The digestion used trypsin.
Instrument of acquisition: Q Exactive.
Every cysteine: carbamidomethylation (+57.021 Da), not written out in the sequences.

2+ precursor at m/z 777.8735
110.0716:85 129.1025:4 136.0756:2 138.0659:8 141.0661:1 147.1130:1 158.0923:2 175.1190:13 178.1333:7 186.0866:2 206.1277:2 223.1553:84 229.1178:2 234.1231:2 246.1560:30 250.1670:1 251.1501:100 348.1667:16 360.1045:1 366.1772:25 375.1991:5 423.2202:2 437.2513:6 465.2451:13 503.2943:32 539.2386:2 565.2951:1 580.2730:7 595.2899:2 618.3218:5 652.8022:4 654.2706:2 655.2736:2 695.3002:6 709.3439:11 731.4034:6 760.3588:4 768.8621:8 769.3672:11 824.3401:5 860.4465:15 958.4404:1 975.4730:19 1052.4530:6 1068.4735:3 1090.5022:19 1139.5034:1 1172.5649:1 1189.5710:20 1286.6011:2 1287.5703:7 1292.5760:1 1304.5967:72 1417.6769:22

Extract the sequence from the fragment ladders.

The precursor at m/z 777.8735 with charge 2+ has a neutral mass of 1553.732 Da.

y series, reading in from the C-terminus, initial value water plus a proton (19.018):
y1 175.1190: +156.1012 = R
y2 246.1560: +71.0370 = A
y3 375.1991: +129.0431 = E
y4 503.2943: +128.0952 = K
y5 618.3218: +115.0275 = D
y6 731.4034: +113.0816 = L/I
y7 860.4465: +129.0431 = E
y8 975.4730: +115.0265 = D
y9 1090.5022: +115.0292 = D
y10 1189.5710: +99.0688 = V
y11 1304.5967: +115.0257 = D
y12 1417.6769: +113.0802 = L/I
Step from the last y ion to MH+: 137.06 = H

The b ions, taken from the N-terminus, build up from a proton (1.007):
b2 251.1501: +250.1428 = a gap, perhaps H + L/I
b3 366.1772: +115.0271 = D
b4 465.2451: +99.0679 = V
b5 580.2730: +115.0279 = D
b6 695.3002: +115.0272 = D
b7 824.3401: +129.0399 = E
b9 1052.4530: +228.1129 = a gap, perhaps D + L/I, or E + V, or M + P

HLDVDDEIDKEAR is the matched peptide, and its calculated mass is 1553.732 Da. The ladders do not distinguish L from I.

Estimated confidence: confident
Peak assignments: 175.12 y1+; 246.16 y2+; 375.20 y3+; 503.29 y4+; 618.32 y5+; 731.40 y6+; 860.45 y7+; 975.47 y8+; 1090.50 y9+; 1189.57 y10+; 595.29 y10++; 1304.60 y11+; 652.80 y11++; 1417.68 y12+; 709.34 y12++; 251.15 b2+; 366.18 b3+; 465.25 b4+; 580.27 b5+; 695.30 b6+; 824.34 b7+; 1052.45 b9+; 158.09 y1-NH3+; 958.44 y8-NH3+; 1287.57 y11-NH3+; 348.17 b3-H2O+; 223.16 a2+; 437.25 a4+; 768.86 p-H2O++; 769.37 p-NH3++; 229.12 LD internal; 360.10 DDE internal; 110.07 Imm-H